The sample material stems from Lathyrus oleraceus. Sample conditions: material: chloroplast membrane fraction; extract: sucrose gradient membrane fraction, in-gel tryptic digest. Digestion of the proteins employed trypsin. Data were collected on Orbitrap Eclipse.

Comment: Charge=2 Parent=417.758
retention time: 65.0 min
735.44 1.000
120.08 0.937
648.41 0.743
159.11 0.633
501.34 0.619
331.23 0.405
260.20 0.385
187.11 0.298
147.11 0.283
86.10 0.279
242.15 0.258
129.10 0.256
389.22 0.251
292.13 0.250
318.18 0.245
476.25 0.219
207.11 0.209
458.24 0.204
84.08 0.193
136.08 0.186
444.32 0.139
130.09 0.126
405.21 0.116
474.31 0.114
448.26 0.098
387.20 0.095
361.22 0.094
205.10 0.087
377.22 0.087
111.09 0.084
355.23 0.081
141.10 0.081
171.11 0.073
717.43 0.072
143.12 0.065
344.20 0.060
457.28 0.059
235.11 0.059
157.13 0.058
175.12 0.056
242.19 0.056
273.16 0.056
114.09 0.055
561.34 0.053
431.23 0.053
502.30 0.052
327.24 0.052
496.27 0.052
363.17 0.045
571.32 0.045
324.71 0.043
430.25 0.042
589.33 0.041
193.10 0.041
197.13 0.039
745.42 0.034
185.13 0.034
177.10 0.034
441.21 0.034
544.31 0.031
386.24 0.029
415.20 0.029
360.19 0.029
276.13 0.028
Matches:
#1 VSFGLALK (prob. 0.99)
Elemental formula: C40H67N9O10; Share of listed intensity explained: 78%; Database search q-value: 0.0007; Source protein: Zinc metalloprotease egy1 (KIW84_032921, A0A9D5B2Z6); Location: 209-216
Peak labels:
mz,ion
84.08,imm K-NH3
86.10,imm L/I
120.08,imm F
129.10,y1-H2O
130.09,y1-NH3
143.12,internal GL-CO
147.11,y1
157.13,internal LA-CO
159.11,a2
171.11,internal GL
177.10,internal FG-CO
185.13,internal LA
187.11,b2
205.10,internal FG
207.11,internal SF-CO
235.11,internal SF
242.15,internal GLA
242.19,y2-H2O
260.20,y2
292.13,internal SFG
318.18,internal FGL
324.71,y6 2+
331.23,y3
355.23,internal GLAL
389.22,internal FGLA
405.21,internal SFGL
444.32,y4
501.34,y5
648.41,y6
717.43,y7-H2O
735.44,y7